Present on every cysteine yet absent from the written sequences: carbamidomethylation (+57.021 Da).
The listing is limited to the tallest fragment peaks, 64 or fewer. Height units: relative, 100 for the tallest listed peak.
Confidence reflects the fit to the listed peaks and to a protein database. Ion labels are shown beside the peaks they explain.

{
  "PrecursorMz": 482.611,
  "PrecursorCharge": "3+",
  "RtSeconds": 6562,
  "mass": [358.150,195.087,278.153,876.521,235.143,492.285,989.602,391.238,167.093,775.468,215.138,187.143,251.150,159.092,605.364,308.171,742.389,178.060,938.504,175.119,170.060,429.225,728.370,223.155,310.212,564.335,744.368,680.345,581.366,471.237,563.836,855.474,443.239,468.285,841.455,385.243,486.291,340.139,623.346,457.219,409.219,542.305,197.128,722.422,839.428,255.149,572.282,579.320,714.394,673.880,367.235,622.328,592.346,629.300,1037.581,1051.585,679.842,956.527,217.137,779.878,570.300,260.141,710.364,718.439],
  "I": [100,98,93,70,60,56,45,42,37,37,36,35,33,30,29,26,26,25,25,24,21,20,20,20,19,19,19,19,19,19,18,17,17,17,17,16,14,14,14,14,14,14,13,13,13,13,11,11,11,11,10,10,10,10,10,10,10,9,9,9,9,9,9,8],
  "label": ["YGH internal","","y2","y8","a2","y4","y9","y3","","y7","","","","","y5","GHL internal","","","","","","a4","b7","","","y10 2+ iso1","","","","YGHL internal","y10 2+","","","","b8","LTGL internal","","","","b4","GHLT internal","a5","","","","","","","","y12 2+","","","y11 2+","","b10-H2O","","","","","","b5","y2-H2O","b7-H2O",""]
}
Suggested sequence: VYGHLTGLLTLMK, probability 99%
Backbone bonds with an ion: 11 of 12 | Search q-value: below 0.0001 | Protein: Argininosuccinate lyase (argH, Q1LJQ2) | Protein positions: 306-318 | Protein's organism: Cupriavidus metallidurans | Neutral mass: 1444.811 Da

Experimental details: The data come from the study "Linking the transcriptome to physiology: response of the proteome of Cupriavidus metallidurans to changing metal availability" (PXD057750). Organism of origin: Cupriavidus metallidurans CH34. Sample conditions: medium: Tris-buffered mineral salt medium with sodium gluconate. Proteolysis: trypsin. These are HCD spectra acquired on Orbitrap Exploris 480.